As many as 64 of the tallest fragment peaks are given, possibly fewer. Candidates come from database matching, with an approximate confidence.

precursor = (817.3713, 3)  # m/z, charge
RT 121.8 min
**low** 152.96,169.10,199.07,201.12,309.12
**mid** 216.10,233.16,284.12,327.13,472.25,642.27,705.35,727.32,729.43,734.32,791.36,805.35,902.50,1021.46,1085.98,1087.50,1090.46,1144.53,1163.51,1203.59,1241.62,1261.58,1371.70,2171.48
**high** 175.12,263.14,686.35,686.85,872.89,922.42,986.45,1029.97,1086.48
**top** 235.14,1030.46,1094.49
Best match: YVESQVYQAVVENNAC[Carbamidomethyl]EQAAR with a sodium ion in place of a proton (+21.982 Da); the site is not settled - highly likely
Protein match: ATP synthase gamma chain (atpG, Q9HT19) | Protein positions: 222-242 | Species: Pseudomonas aeruginosa | Observed mass: 2449.092 Da
Fragment ions:
- 235.14: a2
- 1094.49: y19^2+
- 1030.46: y18^2+ isotope
- 922.42: y16^2+
- 872.89: y15^2+
- 263.14: b2
- 1029.97: y18^2+
- 1086.48: y19-17^2+ isotope
- 986.45: y17^2+
- 175.12: y1
- 734.32: y6
- 1085.98: y19-17^2+
- 805.35: y7
- 1021.46: y18-17^2+
- 642.27: y11^2+
- 791.36: y14^2+
- 216.10: internal SQ
- 727.32: y13^2+

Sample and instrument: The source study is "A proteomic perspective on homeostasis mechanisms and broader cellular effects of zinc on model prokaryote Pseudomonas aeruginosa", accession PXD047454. Source species: Pseudomonas aeruginosa PAO1. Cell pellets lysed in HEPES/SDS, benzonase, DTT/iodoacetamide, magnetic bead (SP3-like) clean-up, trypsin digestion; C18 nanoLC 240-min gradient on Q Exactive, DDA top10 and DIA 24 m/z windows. Sample conditions: material: cells; medium: M9 minimal medium; time: 16 h (mid-log phase). The proteins underwent trypsin digestion. Acquisition instrument: Q Exactive.